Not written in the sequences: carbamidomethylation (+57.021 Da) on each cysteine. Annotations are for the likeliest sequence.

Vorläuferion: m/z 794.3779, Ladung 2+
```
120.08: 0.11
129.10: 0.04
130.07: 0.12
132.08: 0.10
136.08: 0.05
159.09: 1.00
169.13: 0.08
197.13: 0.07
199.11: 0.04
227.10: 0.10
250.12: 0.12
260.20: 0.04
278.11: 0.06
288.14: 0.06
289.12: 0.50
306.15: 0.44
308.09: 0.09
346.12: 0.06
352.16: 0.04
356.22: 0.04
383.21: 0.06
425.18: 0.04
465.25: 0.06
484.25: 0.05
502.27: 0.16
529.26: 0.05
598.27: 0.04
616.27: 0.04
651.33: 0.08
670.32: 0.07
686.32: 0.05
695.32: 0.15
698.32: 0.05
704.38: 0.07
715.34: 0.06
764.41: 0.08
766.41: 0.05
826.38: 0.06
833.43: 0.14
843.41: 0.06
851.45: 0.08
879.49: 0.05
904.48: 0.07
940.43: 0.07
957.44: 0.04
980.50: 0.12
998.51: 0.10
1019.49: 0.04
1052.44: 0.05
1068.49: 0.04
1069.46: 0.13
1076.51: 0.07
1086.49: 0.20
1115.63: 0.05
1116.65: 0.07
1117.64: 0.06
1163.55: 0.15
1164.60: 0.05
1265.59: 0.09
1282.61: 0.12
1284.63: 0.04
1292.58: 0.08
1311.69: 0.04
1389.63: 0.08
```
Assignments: 159.09 immonium W, 169.13 internal PV-CO, 197.13 internal PV, 199.11 internal EP-CO, 227.10 internal EP, 288.14 y2-H2O, 306.15 y2, 383.21 internal PVW, 502.27 y4, 529.26 b5, 698.32 b6-NH3, 715.34 b6, 826.38 b7-NH3, 843.41 b7, 957.44 b8, 1068.49 b9-H2O, 1069.46 b9-NH3, 1086.49 b9, 1265.59 b11-NH3, 1282.61 b11
Ranked matches:
1) VSLDNWQNEPVWT (prob. 99%)
Precursor mass error: +3.0 ppm
Share of listed intensity explained: 45%
Bonds covered: 6 of 12
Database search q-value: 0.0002

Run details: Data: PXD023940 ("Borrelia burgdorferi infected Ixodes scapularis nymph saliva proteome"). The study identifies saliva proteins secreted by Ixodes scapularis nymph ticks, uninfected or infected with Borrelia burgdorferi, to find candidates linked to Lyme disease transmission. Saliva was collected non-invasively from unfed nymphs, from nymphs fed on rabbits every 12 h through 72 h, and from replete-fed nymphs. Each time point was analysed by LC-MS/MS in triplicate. Saliva collected into 2% pilocarpine-PBS; about 2 µg protein digested in-solution with trypsin in 2 M urea, reduced with TCEP, alkylated with iodoacetamide; nanoflow LC-MS/MS on a Q Exactive; spectral counting (NSAF). Conditions of this sample: organism: Ixodes scapularis; material: saliva. The digest was prepared with trypsin. Acquired on Q Exactive.